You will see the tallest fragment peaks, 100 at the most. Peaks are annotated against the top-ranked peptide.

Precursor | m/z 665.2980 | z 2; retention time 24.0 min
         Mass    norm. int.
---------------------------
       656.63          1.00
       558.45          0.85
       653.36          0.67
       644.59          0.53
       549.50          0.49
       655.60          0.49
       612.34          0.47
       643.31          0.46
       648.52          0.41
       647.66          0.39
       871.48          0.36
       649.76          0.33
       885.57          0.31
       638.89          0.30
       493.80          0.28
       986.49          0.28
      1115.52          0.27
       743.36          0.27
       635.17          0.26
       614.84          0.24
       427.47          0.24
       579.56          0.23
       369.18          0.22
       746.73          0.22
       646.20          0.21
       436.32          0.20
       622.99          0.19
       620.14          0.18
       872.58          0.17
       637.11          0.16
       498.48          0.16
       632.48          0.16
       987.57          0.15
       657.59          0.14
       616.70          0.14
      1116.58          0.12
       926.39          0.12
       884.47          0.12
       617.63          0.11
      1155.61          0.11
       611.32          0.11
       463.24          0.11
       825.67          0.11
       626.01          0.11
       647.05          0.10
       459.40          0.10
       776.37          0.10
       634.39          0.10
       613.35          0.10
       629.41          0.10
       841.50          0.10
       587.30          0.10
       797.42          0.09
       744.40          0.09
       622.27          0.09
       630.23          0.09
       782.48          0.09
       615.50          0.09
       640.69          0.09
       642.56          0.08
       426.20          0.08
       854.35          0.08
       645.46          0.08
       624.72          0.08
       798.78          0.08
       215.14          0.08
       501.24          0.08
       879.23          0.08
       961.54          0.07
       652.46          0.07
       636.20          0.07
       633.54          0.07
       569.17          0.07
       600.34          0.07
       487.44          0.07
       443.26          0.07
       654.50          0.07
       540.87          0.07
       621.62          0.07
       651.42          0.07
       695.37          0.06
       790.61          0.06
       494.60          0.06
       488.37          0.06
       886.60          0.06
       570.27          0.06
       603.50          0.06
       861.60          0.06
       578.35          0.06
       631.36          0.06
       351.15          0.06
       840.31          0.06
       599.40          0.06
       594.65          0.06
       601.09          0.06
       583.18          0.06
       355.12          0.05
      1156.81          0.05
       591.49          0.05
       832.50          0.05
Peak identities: 215.14 is b(2); 351.15 is y(2)-H2O; 369.18 is y(2); 436.32 is y(6)++; 459.40 is b(4); 493.80 is y(7)++; 558.45 is y(8)++; 587.30 is b(5); 612.34 is y(4); 613.35 is y(4) isotope; 614.84 is y(9)++; 656.63 is precursor-H2O++; 743.36 is y(5); 744.40 is y(5) isotope; 832.50 is b(7); 871.48 is y(6); 872.58 is y(6) isotope; 961.54 is b(8); 986.49 is y(7); 987.57 is y(7) isotope; 1115.52 is y(8); 1116.58 is y(8) isotope; 1155.61 is b(9); 1156.81 is b(9) isotope
Interpretation: TLEDQMNEH[+57.0215]R (90%)
Precursor mass error: +2.7 ppm
Backbone bonds with an ion: 9 of 9
Protein match: Myosin-7 (Myh7, Q91Z83)
Residues: 1251-1260
Precursor neutral mass: 1328.581 Da
Order not fixed by the main ion series: none

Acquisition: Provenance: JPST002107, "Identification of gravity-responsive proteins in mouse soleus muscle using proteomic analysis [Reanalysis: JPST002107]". The sample was obtained from Mus musculus. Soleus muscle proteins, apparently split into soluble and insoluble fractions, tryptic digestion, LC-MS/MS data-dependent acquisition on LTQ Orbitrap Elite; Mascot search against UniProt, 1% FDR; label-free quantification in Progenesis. Enzyme: trypsin. The mass spectrometer used was LTQ Orbitrap Elite, with CID as the fragmentation method. Expect fragment mass errors of up to 0.5 m/z.